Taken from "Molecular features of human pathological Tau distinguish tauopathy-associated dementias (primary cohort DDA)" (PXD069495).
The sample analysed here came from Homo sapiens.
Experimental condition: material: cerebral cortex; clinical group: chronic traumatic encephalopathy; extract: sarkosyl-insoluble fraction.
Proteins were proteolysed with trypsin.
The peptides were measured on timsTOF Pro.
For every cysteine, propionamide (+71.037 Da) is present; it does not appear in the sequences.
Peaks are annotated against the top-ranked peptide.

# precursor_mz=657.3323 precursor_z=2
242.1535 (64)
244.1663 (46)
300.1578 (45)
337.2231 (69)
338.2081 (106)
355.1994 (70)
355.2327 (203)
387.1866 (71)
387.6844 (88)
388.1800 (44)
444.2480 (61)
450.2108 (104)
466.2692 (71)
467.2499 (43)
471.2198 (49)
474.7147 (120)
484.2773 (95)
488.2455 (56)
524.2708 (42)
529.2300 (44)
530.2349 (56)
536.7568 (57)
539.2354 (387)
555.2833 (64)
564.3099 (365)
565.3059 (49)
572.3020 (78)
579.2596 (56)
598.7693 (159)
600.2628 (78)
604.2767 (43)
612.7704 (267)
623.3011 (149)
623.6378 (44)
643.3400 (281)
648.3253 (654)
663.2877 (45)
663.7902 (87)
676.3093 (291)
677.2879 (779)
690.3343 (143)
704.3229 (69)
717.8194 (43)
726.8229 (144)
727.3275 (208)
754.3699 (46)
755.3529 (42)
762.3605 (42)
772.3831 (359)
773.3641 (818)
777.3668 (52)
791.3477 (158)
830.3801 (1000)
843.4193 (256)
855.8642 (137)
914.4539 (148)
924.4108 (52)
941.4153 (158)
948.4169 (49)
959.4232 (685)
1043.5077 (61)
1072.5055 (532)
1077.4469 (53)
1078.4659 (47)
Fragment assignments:
b2: 242.1535
int(LEG): 300.1578
b3-H2O: 337.2231
b3-NH3: 338.2081
b3: 355.2327
y7++: 387.1866
y4: 450.2108
b4-H2O: 466.2692
b4-NH3: 467.2499
y9-H2O++: 471.2198
b4: 484.2773
b5-NH3: 524.2708
y10++: 536.7568
y5: 579.2596
precursor-H2O++: 648.3253
y6: 676.3093
y7-H2O: 755.3529
y7: 773.3641
y8: 830.3801
y9-H2O: 941.4153
y9: 959.4232
y10: 1072.5055
Ranking:
1. QLLEGPPESMGR (very strong, 99%)
Modifications: none
Intensity explained: 49%
Bond coverage: 7 of 11
Protein match: Rab GDP dissociation inhibitor alpha (GDI1, P31150)
Location: 57-68
Precursor neutral mass: 1312.650 Da
Specificity: one end was not made by the enzyme
Residues whose order the peaks leave open: Q1-L2, S9-R12